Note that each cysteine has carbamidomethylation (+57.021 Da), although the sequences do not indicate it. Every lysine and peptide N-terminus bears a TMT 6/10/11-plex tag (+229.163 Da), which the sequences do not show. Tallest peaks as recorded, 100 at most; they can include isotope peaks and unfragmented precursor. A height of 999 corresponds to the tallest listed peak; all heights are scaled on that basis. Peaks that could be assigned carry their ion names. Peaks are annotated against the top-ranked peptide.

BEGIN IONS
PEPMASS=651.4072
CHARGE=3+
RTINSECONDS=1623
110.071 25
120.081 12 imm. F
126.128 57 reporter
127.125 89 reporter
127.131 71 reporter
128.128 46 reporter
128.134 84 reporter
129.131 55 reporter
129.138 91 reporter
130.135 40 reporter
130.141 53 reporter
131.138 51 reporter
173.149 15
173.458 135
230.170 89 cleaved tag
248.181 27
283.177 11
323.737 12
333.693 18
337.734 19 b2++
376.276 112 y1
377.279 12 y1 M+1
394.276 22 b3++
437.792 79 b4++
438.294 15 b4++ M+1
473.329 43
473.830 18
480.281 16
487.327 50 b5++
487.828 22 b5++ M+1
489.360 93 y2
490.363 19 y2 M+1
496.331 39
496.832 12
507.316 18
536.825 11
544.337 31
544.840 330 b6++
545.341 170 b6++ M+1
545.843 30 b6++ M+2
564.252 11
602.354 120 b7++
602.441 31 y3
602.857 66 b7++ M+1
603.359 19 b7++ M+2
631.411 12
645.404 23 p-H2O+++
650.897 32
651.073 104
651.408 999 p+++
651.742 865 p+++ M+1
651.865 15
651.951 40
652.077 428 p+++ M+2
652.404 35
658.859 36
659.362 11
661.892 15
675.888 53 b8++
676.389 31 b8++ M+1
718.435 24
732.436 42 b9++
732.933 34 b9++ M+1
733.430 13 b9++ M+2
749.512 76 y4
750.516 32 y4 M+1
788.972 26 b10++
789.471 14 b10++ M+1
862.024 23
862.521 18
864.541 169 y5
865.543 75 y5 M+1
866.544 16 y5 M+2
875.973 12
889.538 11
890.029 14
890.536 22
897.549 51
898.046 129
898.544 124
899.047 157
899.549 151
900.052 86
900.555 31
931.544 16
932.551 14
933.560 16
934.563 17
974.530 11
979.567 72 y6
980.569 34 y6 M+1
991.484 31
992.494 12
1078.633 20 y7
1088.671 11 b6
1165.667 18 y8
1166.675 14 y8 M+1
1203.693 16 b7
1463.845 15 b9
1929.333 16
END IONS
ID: SKISVN(+0.98)DFIIK - 99%
Modified residues: deamidation on N6
Precursor mass error: +1.8 ppm
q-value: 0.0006
Protein's organism: Homo sapiens
Neutral mass: 1951.200 Da
Order not fixed by the main ion series: S1-K2

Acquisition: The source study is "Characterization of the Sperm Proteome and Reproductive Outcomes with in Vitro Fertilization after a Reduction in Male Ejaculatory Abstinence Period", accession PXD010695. This one is from Homo sapiens. Conditions of this sample: material: sperm from semen; clinical group: normal. Enzyme used for proteolysis: trypsin. Instrument = Orbitrap Fusion; fragmentation = HCD.